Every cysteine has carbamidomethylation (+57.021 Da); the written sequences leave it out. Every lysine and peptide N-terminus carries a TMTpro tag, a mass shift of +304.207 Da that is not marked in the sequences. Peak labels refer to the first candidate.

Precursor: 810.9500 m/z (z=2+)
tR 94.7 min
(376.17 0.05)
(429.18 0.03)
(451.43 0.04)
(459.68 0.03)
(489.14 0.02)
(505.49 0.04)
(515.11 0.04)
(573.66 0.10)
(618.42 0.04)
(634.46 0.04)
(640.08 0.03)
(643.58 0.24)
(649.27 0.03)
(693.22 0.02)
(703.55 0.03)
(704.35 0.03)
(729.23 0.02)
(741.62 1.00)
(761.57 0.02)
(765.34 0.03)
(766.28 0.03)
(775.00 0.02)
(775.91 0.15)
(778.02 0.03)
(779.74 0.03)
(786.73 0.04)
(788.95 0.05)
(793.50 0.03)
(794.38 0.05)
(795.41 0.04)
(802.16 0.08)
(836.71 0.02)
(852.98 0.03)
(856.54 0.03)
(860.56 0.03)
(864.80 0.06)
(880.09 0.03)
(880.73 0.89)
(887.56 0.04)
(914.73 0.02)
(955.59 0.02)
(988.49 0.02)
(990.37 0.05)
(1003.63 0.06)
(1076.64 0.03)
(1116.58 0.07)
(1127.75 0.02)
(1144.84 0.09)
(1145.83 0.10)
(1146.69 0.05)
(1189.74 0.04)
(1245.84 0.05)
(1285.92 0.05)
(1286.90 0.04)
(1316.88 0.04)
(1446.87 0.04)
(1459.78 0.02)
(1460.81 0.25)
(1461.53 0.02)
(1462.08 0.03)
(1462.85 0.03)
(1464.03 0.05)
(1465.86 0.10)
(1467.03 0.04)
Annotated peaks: 505.49 -> b2; 618.42 -> b3; 741.62 -> y6; 802.16 -> precursor-18^2; 856.54 -> y7; 880.73 -> b5; 1003.63 -> y8; 1076.64 -> b7; 1189.74 -> b8; 1245.84 -> y10; 1446.87 -> b10
First choice: AELFDPVIQER
ID confidence: 99%
Chemical formula: C67[13C]7H118N16[15N]2O22
Intensity explained: 47%
Backbone bonds with an ion: 8 of 10
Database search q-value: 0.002
Protein match: Creatine kinase U-type, mitochondrial (Ckmt1, P30275)
Location: 120-130
Species: Mus musculus
Cleavage: one end was not made by the enzyme

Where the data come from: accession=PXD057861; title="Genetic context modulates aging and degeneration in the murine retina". The sample was obtained from Mus musculus. Sample details: material: retina; mixed conditions: nine mouse strains at 4, 12 and 18 months, both sexes, plus pooled carrier channel. Proteins were digested with trypsin. Instrument: Orbitrap Eclipse (fragmentation by CID). The fragment scans are low resolution (about ±0.5 m/z).